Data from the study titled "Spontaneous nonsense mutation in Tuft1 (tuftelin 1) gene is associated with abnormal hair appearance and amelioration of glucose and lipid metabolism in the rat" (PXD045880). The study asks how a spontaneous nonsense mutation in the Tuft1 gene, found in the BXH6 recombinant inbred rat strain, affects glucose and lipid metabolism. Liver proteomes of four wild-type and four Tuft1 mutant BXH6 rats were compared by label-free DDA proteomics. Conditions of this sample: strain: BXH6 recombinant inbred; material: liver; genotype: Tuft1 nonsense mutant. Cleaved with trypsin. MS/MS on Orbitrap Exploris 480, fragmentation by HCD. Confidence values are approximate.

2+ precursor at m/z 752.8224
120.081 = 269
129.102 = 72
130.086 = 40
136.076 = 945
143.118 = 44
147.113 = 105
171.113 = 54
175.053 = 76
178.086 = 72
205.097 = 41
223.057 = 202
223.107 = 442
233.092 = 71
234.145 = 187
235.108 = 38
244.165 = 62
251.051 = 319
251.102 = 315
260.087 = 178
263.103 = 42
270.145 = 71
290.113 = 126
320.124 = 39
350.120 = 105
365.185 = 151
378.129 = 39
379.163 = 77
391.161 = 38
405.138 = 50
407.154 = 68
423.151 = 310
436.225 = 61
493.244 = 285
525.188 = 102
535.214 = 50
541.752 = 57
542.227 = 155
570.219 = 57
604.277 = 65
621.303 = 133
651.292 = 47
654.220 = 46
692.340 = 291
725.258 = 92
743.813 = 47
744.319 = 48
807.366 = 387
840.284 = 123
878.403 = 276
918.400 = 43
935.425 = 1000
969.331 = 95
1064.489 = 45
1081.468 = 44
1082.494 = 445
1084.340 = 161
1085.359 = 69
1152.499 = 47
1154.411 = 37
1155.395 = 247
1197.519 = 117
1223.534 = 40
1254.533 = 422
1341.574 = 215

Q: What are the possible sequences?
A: YSGDFGADAQGAMSK
Probability: 99%

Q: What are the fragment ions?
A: 935.425 [y10+], 136.076 [imm Y], 1082.494 [y11+], 223.107 [a2+], 1254.533 [y13+], 807.366 [y8+], 251.102 [b2+], 423.151 [b4+], 692.340 [y7+], 493.244 [y5+], 878.403 [y9+], 120.081 [imm F], 1341.574 [y14+], 234.145 [y2+], 260.087 [internal-SGD], 542.227 [a5+], 365.185 [y3+], 621.303 [y6+], 290.113 [b3-H2O+], 1197.519 [y12+], 147.113 [y1+], 129.102 [y1-H2O+], 233.092 [b2-H2O+], 407.154 [internal-SGDF], 604.277 [y6-NH3+], 436.225 [y4+], 570.219 [b5+], 541.752 [y11++], 405.138 [b4-H2O+], 744.319 [p-H2O++ isotope], 743.813 [p-H2O++], 1064.489 [y11-H2O+], 918.400 [y10-NH3+], 263.103 [internal-DF], 205.097 [internal-FG], 130.086 [y1-NH3+], 320.124 [internal-GDF], 391.161 [internal-DFGA], 235.108 [internal-DF-CO]

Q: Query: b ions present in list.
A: b2, b4 and b5.

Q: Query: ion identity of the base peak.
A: The identity of the m/z 935.425 peak is y10+: the last 10 residues (GADAQGAMSK), charge 1+.

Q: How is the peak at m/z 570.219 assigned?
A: Ion b5+ is the peak at m/z 570.219: the first 5 residues (YSGDF), charge 1+.

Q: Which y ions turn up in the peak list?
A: y1, y2, y3, y4, y5, y6, y7, y8, y9, y10, y11, y12, y13 and y14.